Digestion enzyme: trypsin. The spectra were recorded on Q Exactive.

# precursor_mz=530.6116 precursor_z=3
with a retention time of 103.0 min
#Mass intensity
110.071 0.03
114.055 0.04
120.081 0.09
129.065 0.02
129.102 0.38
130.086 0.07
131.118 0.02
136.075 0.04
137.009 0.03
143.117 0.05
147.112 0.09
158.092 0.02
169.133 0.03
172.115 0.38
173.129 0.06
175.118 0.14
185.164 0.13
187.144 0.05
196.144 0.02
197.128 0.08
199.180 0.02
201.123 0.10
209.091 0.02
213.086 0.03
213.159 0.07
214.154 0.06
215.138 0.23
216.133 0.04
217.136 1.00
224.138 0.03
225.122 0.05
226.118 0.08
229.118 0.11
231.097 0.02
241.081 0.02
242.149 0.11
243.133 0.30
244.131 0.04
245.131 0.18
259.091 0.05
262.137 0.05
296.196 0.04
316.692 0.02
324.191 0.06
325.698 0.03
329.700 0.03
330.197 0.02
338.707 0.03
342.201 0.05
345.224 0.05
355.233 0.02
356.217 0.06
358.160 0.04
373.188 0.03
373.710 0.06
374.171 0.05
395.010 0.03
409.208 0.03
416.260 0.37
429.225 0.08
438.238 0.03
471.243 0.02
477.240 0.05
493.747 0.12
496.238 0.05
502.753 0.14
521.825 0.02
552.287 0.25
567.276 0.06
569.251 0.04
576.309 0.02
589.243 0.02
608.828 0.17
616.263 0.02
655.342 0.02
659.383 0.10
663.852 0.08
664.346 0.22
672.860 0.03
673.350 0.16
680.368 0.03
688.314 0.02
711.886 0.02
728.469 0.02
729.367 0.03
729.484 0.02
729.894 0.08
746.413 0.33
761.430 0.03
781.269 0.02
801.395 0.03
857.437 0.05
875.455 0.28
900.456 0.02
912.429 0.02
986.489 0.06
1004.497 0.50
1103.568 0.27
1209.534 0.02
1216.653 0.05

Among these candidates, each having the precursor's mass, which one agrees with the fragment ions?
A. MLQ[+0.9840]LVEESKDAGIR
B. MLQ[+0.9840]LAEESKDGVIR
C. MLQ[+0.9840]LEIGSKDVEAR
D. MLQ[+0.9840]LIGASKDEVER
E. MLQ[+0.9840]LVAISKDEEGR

Choose A, MLQ[+0.9840]LVEESKDAGIR.

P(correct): 0.99
Interpreted peaks: 129.065 -> AG internal, 158.092 -> y1-NH3, 175.118 -> y1, 185.164 -> LV-CO internal, 201.123 -> VE-CO internal, 213.159 -> LV internal, 215.138 -> LQ[+0.9840]-CO internal, 216.133 -> SK internal, 217.136 -> a2, 229.118 -> VE internal, 231.097 -> EE-CO internal, 241.081 -> EE-H2O internal, 242.149 -> AGI internal, 243.133 -> LQ[+0.9840] internal, 244.131 -> KD internal, 245.131 -> b2, 259.091 -> EE internal, 330.197 -> y6++, 342.201 -> Q[+0.9840]LV internal, 345.224 -> y3, 356.217 -> LQ[+0.9840]L internal, 358.160 -> VEE internal, 373.710 -> y7++, 374.171 -> b3, 416.260 -> y4, 429.225 -> y8-H2O++, 471.243 -> Q[+0.9840]LVE internal, 493.747 -> y9-H2O++, 502.753 -> y9++, 552.287 -> y10++, 608.828 -> y11++, 659.383 -> y6, 664.346 -> y12-H2O++, 673.350 -> y12++, 729.894 -> y13++, 746.413 -> y7, 875.455 -> y8, 986.489 -> y9-H2O, 1004.497 -> y9, 1103.568 -> y10, 1216.653 -> y11